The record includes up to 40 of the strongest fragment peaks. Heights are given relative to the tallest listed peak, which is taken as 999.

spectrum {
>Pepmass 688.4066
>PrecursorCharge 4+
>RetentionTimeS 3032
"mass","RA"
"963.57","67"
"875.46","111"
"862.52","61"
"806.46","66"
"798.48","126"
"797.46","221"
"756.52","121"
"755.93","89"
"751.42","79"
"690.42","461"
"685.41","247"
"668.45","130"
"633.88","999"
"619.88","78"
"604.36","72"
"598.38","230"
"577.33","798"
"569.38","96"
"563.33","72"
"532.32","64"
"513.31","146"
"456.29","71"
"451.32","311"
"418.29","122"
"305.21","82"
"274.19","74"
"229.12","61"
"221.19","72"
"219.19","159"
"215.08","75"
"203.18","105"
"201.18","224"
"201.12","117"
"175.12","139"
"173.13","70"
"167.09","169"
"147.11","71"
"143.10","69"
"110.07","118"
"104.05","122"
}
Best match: (itraq8)-RPVVPGDQLIMTVELLSFK(itraq8) 99%
Modifications: an iTRAQ 8-plex tag on the N-terminus and an iTRAQ 8-plex tag on K19
Chemical formula: C112[13C]14H212N30[15N]2O33S
Calculated monoisotopic mass: 2749.6026 Da
Explained intensity: 62%
Protein: 3-hydroxyacyl-[acyl-carrier-protein] dehydratase FabZ (fabZ, B0JIT3)
Location: 112-130
Protein's organism: Microcystis aeruginosa
Order not fixed by the main ion series: R1-D7, V13-E14
Ions assigned: y1 = 451.32, y2 = 598.38, y3 = 685.41, y5(2+) = 456.29, b7(2+) = 513.31, b8(2+) = 577.33, b9(2+) = 633.88, b10(2+) = 690.42, b11(2+) = 755.93, b12(2+) = 806.46, b12-H2O(2+) = 797.46, TV-CO internal = 173.13, TV internal = 201.12, VE internal = 229.12, imm. M = 104.05, intact tag = 305.21

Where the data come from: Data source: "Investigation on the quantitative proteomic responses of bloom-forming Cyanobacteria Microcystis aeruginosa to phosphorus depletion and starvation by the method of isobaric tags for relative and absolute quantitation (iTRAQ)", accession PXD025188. In terms of species, the sample is from Microcystis aeruginosa. Experimental condition: strain: FACHB-905; material: cells; medium: BG-11 with varied phosphorus; time: 7 days; mixed conditions: phosphorus 5.4 mg/L (2 replicates), 0.054 mg/L (3 replicates), 0 mg/L (3 replicates); fraction: SCX fraction 10. The digest was prepared with trypsin. Recorded with HCD fragmentation (instrument: Q Exactive HF).